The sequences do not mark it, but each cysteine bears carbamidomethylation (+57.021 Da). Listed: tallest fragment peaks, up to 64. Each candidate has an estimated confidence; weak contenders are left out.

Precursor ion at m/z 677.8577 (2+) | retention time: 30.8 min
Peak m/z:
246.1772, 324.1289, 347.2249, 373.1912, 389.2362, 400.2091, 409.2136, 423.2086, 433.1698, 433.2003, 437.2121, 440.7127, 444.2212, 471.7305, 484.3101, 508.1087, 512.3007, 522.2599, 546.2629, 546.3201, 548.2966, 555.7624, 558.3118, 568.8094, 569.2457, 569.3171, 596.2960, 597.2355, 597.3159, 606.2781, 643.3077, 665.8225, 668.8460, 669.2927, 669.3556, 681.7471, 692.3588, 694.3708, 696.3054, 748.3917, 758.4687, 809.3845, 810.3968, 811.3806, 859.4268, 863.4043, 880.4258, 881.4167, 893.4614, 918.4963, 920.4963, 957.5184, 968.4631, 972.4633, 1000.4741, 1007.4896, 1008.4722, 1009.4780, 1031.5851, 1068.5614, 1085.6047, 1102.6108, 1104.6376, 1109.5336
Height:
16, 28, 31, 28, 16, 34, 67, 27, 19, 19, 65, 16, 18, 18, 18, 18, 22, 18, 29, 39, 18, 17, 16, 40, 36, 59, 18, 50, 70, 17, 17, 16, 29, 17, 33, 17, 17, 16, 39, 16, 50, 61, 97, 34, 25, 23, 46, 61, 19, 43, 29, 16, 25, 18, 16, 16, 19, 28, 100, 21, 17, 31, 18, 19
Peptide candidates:
* HDALCVLAQTVK, 0.99
Precursor error: -4.9 ppm
Neutral mass: 1353.701 Da
Termini: one end was not made by the enzyme
Order not shown by the fragments: H1-D2, V11-K12
Explained peaks:
mz,ion
246.1772,y2
324.1289,b3
347.2249,y3
409.2136,a4
437.2121,b4
440.7127,b8 2+
444.2212,internal ALCV
546.2629,b10-H2O 2+
546.3201,y5
569.2457,a5
596.2960,b11-NH3 2+
597.2355,b5
668.8460,prec-H2O 2+
669.3556,prec-NH3 2+
696.3054,b6
758.4687,y7
809.3845,b7
880.4258,b8
918.4963,y8
1008.4722,b9
1031.5851,y9
1085.6047,y10-NH3
1102.6108,y10
1109.5336,b10

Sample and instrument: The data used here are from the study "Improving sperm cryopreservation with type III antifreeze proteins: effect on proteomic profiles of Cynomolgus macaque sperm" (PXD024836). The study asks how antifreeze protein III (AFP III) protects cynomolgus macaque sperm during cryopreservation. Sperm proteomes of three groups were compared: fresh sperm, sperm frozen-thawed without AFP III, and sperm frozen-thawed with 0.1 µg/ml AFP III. Experimental condition: organism: Macaca fascicularis; material: sperm. Protein cleavage by trypsin. Spectra from timsTOF Pro.